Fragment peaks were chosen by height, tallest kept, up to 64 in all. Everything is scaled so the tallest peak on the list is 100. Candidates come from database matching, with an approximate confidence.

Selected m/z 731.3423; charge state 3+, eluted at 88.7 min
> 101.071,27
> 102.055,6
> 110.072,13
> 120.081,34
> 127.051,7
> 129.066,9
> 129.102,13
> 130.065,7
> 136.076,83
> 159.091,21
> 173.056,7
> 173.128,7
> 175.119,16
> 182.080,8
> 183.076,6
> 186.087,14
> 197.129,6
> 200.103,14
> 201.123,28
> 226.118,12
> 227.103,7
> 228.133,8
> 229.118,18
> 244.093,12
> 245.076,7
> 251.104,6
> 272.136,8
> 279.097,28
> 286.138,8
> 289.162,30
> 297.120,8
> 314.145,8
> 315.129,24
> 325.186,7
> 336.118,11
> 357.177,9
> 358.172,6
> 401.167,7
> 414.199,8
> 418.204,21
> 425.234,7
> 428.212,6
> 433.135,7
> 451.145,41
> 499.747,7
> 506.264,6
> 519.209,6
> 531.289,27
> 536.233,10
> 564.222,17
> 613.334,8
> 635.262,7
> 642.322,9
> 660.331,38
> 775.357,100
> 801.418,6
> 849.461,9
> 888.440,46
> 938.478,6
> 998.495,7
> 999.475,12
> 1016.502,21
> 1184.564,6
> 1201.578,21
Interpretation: GDYDIAQDLGQQIDELENR [very strong]
Intensity explained: 73%
Bond coverage: 13 of 18
Measured neutral mass: 2191.005 Da
Stretches of unproven order: G1-D2, I5-A6, Q7-L9, G10-Q11
Interpreted peaks: 101.071 [imm(Q)], 102.055 [imm(E)], 136.076 [imm(Y)], 173.056 [b(2)], 175.119 [y(1)], 186.087 [internal GQ], 200.103 [internal AQ], 201.123 [internal DI-CO], 229.118 [internal DI], 244.093 [internal QD], 245.076 [internal DE], 251.104 [internal DY-CO], 272.136 [y(2)-NH3], 279.097 [internal DY], 286.138 [internal DLG], 289.162 [y(2)], 314.145 [internal GQQ], 315.129 [internal AQD], 336.118 [b(3)], 357.177 [internal QDL], 414.199 [internal QDLG], 418.204 [y(3)], 428.212 [internal DIAQ], 433.135 [b(4)-H2O], 451.145 [b(4)], 499.747 [y(8)-H2O 2+], 531.289 [y(4)], 635.262 [b(6)], 642.322 [y(5)-H2O], 660.331 [y(5)], 775.357 [y(6)], 888.440 [y(7)], 998.495 [y(8)-H2O], 999.475 [y(8)-NH3], 1016.502 [y(8)], 1201.578 [y(10)]

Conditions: In terms of species, the sample is from Drosophila melanogaster. Proteolysis: trypsin. Data were collected with HCD fragmentation on Q Exactive.